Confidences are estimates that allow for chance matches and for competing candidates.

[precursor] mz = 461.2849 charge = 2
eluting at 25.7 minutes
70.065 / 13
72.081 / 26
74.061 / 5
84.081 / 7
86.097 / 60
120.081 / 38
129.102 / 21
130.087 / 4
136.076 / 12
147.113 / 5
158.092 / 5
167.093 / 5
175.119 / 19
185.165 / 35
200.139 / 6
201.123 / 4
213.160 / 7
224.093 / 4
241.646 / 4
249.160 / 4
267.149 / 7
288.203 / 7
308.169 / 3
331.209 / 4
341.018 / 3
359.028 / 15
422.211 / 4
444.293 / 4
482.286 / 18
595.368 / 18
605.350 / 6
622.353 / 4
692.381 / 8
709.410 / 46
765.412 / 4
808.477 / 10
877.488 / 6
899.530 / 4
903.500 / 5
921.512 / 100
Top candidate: LVNLH(cam)LR [90%]
Error: -0.4 ppm
Order not shown by the fragments: none
Peaks accounted for:
70.065 / 13 n/a
72.081 / 26 imm(V)
74.061 / 5 n/a
84.081 / 7 n/a
86.097 / 60 imm(L/I)
120.081 / 38 n/a
129.102 / 21 n/a
130.087 / 4 n/a
136.076 / 12 n/a
147.113 / 5 n/a
158.092 / 5 y1-NH3
167.093 / 5 n/a
175.119 / 19 y1
185.165 / 35 a2
200.139 / 6 n/a
201.123 / 4 n/a
213.160 / 7 b2
224.093 / 4 n/a
241.646 / 4 n/a
249.160 / 4 n/a
267.149 / 7 n/a
288.203 / 7 y2
308.169 / 3 n/a
331.209 / 4 n/a
341.018 / 3 n/a
359.028 / 15 n/a
422.211 / 4 internal-NLH(cam)
444.293 / 4 n/a
482.286 / 18 y3
595.368 / 18 y4
605.350 / 6 n/a
622.353 / 4 n/a
692.381 / 8 y5-NH3
709.410 / 46 y5
765.412 / 4 n/a
808.477 / 10 y6
877.488 / 6 n/a
899.530 / 4 n/a
903.500 / 5 n/a
921.512 / 100 n/a

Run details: The sample under study is from Mus musculus. Recorded for this sample: strain: C57BL/6; material: knee joint cartilage; health: osteoarthritis (anterior cruciate ligament transection). Digestion was done with trypsin. Data acquired on Q Exactive HF.